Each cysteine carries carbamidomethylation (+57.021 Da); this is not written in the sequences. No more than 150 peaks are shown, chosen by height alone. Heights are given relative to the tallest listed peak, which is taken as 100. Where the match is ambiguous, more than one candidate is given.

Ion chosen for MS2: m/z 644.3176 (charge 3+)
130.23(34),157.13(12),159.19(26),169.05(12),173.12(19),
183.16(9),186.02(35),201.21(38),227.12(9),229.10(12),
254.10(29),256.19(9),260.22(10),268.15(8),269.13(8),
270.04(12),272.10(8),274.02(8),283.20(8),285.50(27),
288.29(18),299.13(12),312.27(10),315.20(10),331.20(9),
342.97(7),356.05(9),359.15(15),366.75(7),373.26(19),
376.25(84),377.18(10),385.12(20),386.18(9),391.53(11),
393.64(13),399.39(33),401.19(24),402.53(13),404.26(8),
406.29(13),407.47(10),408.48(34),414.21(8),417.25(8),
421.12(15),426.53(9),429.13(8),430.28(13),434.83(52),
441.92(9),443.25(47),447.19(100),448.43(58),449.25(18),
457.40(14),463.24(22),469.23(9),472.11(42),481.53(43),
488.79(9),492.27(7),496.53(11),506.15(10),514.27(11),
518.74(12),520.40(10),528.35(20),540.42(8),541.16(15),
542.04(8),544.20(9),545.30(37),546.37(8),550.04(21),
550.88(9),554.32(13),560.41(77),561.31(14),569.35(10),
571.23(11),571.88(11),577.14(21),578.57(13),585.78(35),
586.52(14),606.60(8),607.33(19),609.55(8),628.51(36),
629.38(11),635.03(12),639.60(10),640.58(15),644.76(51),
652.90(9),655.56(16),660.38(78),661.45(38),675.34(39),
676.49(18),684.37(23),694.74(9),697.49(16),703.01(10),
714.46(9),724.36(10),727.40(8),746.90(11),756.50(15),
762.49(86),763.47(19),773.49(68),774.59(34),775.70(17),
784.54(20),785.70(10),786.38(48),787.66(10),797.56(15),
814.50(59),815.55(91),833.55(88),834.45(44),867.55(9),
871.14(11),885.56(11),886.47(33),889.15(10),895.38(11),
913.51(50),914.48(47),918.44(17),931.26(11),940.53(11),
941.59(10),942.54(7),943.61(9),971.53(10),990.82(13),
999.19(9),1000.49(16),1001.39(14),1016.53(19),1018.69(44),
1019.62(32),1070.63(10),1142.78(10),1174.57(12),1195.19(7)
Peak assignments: 159.19 -> immonium W | 201.21 -> a2 | 376.25 -> y4 | 377.18 -> y4+i | 430.28 -> y5-NH3 | 447.19 -> y5 | 457.40 -> b7²⁺ | 481.53 -> y10²⁺ | 514.27 -> b4 | 550.04 -> b9²⁺ | 560.41 -> y6 | 561.31 -> y6+i | 585.78 -> b10²⁺ | 675.34 -> y7 | 676.49 -> y7+i | 762.49 -> y8 | 763.47 -> y8+i | 814.50 -> b6 | 833.55 -> y9 | 834.45 -> y9+i | 913.51 -> b7 | 1018.69 -> y11 | 1019.62 -> y11+i
Potential peptides:
1. IDRENWVGQASDLAGSRG (firm, 99%)
Share of listed intensity explained: 31% | Organism: Methylorubrum extorquens | Measured neutral mass: 1929.931 Da

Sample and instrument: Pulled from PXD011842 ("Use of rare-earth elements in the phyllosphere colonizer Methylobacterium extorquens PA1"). Sampled organism(s): Methylorubrum extorquens PA1. For digestion, trypsin was used. Peptides were fragmented with HCD and the spectra were recorded on Orbitrap Fusion. The fragment scans are low resolution (about ±0.5 m/z).